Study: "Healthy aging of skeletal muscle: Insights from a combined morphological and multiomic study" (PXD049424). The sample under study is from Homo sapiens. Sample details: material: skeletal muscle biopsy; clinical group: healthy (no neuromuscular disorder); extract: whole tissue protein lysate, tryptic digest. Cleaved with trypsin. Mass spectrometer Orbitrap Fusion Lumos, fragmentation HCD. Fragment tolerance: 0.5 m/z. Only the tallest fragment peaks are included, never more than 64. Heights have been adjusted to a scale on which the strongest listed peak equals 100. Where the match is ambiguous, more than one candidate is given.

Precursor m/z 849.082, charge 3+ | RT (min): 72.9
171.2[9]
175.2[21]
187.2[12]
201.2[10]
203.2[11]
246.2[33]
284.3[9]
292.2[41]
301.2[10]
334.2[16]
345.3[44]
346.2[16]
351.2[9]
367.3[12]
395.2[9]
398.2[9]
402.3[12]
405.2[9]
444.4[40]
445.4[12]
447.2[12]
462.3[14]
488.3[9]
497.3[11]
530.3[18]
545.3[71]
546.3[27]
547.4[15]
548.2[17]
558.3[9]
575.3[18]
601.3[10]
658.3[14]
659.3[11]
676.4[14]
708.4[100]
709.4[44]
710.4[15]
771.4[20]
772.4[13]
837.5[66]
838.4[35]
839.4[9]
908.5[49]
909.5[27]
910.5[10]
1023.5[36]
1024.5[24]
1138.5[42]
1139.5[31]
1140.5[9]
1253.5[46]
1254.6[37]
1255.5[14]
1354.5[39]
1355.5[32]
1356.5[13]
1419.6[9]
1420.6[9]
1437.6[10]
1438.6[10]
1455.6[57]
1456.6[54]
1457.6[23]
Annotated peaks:
175.2,y(1)
246.2,y(2)
345.3,y(3)
444.4,y(4)
545.3,y(5)
708.4,y(6)
837.5,y(7)
908.5,y(8)
1023.5,y(9)
1138.5,y(10)
1253.5,y(11)
1354.5,y(12)
1455.6,y(13)
171.2,b(2)
334.2,b(3)
462.3,b(4)
575.3,b(5)
676.4,b(6)
395.2,b(7)(2+)
558.3,b(5)-17
658.3,b(6)-18
771.4,b(7)-18
445.4,y(4) M+1
546.3,y(5) M+1
709.4,y(6) M+1
838.4,y(7) M+1
909.5,y(8) M+1
1024.5,y(9) M+1
1139.5,y(10) M+1
1254.6,y(11) M+1
1355.5,y(12) M+1
1456.6,y(13) M+1
Peptide call: GLYQLTIN[Deamidated]SVTTDDDAEYTVVAR, highly likely, 85%
Chemical formula: C110H173N27O42 | Calculated mass: 2544.2231 Da | Protein match: Titin (TTN, Q8WZ42) | Protein positions: 32673-32695 | Protein's organism: Homo sapiens | Observed mass: 2544.224 Da | Order not fixed by the main ion series: G1-L2, N8-V10